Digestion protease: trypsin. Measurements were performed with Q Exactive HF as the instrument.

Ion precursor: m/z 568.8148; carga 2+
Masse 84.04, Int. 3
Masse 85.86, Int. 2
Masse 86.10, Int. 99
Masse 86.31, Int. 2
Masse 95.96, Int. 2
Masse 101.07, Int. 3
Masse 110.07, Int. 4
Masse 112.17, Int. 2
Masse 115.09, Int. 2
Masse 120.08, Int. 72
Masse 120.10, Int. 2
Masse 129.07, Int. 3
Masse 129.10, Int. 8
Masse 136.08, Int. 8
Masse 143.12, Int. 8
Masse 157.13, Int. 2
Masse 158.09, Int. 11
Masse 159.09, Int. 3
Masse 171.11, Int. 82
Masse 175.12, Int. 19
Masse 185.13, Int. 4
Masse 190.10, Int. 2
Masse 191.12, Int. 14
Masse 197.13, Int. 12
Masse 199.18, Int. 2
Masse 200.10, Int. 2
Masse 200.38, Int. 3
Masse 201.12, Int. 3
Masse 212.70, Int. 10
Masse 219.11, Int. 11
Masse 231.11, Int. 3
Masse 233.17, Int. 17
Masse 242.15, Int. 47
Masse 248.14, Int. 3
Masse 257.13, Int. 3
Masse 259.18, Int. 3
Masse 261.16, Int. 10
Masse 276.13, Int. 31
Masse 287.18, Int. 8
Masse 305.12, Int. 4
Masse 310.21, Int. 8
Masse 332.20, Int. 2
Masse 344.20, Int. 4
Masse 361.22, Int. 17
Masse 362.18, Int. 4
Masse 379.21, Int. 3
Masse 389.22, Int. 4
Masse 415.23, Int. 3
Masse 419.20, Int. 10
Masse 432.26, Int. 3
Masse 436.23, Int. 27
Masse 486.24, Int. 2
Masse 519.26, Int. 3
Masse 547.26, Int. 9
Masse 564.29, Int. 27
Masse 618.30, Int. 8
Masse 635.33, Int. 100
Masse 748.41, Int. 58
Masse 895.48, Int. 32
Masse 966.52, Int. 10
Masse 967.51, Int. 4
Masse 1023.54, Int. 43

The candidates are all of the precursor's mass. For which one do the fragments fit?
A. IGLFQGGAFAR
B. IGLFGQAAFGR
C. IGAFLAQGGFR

C, i.e. IGAFLAQGGFR. The counts of b and y ions that match are 4 for A, 5 for B and 12 for C.

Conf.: very strong, 99%
Peaks accounted for: 84.04 -> imm(Q-NH3) | 86.10 -> imm(L/I) | 101.07 -> imm(Q) | 120.08 -> imm(F) | 129.07 -> internal GA | 143.12 -> a2 | 157.13 -> internal LA-CO | 158.09 -> y1-NH3 | 171.11 -> b2 | 175.12 -> y1 | 185.13 -> internal LA | 191.12 -> internal AF-CO | 200.10 -> internal AQ | 219.11 -> internal AF | 233.17 -> internal FL-CO | 242.15 -> b3 | 257.13 -> internal AQG | 261.16 -> internal FL | 276.13 -> internal GAF | 332.20 -> internal AFL | 361.22 -> a4 | 362.18 -> y3-NH3 | 379.21 -> y3 | 389.22 -> b4 | 419.20 -> y4-NH3 | 436.23 -> y4 | 547.26 -> y5-NH3 | 564.29 -> y5 | 618.30 -> y6-NH3 | 635.33 -> y6 | 748.41 -> y7 | 895.48 -> y8 | 966.52 -> y9 | 1023.54 -> y10